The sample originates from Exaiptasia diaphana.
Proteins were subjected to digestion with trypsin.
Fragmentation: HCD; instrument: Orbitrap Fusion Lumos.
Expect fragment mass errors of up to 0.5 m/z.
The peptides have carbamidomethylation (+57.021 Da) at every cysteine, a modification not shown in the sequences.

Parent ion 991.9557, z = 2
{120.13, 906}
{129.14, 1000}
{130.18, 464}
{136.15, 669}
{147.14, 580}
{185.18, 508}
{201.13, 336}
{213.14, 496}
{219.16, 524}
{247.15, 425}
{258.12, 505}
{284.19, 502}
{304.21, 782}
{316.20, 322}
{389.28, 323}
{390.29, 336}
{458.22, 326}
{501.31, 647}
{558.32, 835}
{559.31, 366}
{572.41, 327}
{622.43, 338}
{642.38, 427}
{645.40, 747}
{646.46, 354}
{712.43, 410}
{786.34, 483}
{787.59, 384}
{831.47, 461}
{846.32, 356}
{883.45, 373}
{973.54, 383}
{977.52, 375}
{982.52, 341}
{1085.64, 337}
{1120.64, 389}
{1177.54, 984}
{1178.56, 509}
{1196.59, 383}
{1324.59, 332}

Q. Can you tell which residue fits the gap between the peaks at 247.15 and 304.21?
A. A residue mass of 57.02, that of glycine (G), matches the observed gap of 57.06.

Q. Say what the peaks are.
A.
- y1, 147.14
- y5, 501.31
- y6, 558.32
- y7, 645.40
- y8, 831.47
- y10, 1120.64
- y11, 1177.54
- y12, 1324.59
- b2, 247.15
- b3, 304.21
- y1-H2O, 129.14
- b6-NH3, 642.38
- a2, 219.16
- a4, 389.28
- immonium F, 120.13
- y6 iso1, 559.31
- y7 iso1, 646.46
- y11 iso1, 1178.56

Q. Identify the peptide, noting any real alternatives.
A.
- VFGLQNFGECWSGPGAEK, 99%

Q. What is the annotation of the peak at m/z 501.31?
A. The signal at m/z 501.31 corresponds to y5, namely the last 5 residues (PGAEK), charge 1+.

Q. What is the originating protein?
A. Uncharacterized protein (A0A913YL15), residues 88 to 105.

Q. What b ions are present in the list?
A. b2 and b3.

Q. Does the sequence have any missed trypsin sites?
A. It has none.